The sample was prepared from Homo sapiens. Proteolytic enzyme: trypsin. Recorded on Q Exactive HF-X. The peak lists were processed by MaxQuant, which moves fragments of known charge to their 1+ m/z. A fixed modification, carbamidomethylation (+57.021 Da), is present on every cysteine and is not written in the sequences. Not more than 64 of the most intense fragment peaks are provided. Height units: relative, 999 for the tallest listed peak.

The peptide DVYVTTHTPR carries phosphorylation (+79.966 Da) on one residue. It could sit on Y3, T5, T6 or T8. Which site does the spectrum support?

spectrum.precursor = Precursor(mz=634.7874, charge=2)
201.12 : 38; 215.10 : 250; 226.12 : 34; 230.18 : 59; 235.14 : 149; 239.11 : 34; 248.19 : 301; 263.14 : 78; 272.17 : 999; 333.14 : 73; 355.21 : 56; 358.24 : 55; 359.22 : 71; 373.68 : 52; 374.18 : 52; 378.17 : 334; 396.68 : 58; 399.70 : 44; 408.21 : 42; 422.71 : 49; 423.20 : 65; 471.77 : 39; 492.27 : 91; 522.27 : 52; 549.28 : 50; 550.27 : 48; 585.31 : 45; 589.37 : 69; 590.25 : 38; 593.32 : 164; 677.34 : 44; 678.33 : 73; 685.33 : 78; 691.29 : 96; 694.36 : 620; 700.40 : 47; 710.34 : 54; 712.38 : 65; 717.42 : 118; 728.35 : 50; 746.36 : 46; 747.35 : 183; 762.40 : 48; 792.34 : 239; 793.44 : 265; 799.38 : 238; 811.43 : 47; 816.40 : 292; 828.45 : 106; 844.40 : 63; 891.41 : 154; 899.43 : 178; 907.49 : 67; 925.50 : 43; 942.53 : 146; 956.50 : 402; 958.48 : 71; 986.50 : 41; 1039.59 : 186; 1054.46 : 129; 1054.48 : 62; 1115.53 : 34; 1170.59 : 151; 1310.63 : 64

The answer is T8, corresponding to DVYVTTHT(ph)PR. The observation of y4 at 590.25 and b7 at 816.40 is consistent with T8 and inconsistent with T6. y4 at 590.25, y5 at 691.29 and b7 at 816.40 will fit T8 but will not fit T5. b3 at 378.17, y6 at 792.34 and b7 at 816.40 can be explained by T8 but not by Y3.

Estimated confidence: 99%
Assigned peaks: 201.12 internal-VT | 215.10 b2 | 235.14 internal-VY-CO | 239.11 internal-TH | 263.14 internal-VY | 272.17 y2 | 355.21 y3-H3PO4 | 378.17 b3 | 396.68 y6^2+ | 492.27 y4-H3PO4 | 590.25 y4 | 593.32 y5-H3PO4 | 691.29 y5 | 694.36 y6-H3PO4 | 792.34 y6 | 793.44 y7-H3PO4 | 816.40 b7 | 891.41 y7 | 899.43 b8-H3PO4 | 956.50 y8-H3PO4 | 1054.46 y8